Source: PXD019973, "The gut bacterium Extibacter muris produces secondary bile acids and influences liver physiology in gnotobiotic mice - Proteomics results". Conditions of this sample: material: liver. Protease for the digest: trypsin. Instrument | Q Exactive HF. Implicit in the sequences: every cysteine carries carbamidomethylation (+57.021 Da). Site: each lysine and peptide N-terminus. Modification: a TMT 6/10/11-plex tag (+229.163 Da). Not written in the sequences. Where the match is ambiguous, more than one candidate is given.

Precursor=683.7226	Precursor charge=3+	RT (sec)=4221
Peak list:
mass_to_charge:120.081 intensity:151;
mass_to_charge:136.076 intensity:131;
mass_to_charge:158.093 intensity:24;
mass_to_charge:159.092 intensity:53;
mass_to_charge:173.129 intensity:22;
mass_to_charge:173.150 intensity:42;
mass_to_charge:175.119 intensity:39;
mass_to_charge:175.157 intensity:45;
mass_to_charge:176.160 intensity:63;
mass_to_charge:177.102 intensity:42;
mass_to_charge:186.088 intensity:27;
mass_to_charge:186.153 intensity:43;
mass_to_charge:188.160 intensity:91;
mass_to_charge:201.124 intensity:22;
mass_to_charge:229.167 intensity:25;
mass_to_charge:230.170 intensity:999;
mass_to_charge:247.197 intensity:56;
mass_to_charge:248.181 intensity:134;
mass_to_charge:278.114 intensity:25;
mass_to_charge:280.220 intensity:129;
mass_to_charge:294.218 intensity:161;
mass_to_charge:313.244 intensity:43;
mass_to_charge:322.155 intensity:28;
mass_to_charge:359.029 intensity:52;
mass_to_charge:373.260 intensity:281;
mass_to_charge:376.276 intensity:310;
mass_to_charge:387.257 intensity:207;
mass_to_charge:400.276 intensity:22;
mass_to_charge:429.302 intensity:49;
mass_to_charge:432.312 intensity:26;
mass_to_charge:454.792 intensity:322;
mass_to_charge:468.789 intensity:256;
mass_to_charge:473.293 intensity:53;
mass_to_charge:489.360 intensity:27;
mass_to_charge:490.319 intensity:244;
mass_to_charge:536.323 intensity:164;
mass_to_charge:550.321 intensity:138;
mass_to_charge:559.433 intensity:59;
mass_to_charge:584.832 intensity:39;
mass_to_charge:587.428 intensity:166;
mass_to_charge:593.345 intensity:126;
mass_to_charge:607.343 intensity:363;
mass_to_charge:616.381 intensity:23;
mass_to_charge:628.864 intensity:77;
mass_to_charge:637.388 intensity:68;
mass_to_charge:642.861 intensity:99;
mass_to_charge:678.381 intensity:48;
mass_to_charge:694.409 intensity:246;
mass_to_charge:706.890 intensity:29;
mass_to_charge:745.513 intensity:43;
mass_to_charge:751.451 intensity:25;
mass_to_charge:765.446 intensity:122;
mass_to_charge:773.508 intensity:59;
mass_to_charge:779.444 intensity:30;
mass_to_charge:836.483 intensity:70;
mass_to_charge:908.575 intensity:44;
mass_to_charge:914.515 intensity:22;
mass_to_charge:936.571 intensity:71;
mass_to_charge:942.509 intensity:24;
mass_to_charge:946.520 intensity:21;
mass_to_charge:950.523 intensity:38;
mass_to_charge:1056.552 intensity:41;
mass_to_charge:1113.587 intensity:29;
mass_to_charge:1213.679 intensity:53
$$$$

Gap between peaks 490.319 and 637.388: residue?
Subtraction gives 147.069, which matches the residue mass of phenylalanine (F) (147.068).

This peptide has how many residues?
A total of 11 residues.

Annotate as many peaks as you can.
376.276 y1 +K, 490.319 y2 +N, 637.388 y3 +F, 694.409 y4 +G, 765.446 y5 +A, 836.483 y6 +A, 950.523 y7 +N, 1113.587 y8 +Y, 587.428 b1 +K, 294.218 b1(2+), 773.508 b2 +W, 387.257 b2(2+), 936.571 b3 +Y, 468.789 b3(2+), 550.321 b4(2+) +Y, 1213.679 b5 +N, 607.343 b5(2+), 642.861 b6(2+) +A, 678.381 b7(2+) +A, 706.890 b8(2+) +G, 473.293 y2-NH3, 559.433 a1, 745.513 a2, 908.575 a3, 158.093 internal NA-CO, 186.088 internal NA, 278.114 internal YN, 120.081 F immonium, 136.076 Y immonium, 159.092 W immonium, 230.170 cleaved tag

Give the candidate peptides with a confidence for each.
KWYYNAAGFNK
ID confidence: very high

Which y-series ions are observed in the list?
y1, y2, y3, y4, y5, y6, y7 and y8.

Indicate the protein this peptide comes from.
Cytochrome b-c1 complex subunit 7 (Uqcrb, Q9D855), residues 19 to 29.

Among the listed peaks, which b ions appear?
b1, b2, b3, b4, b5, b6, b7 and b8.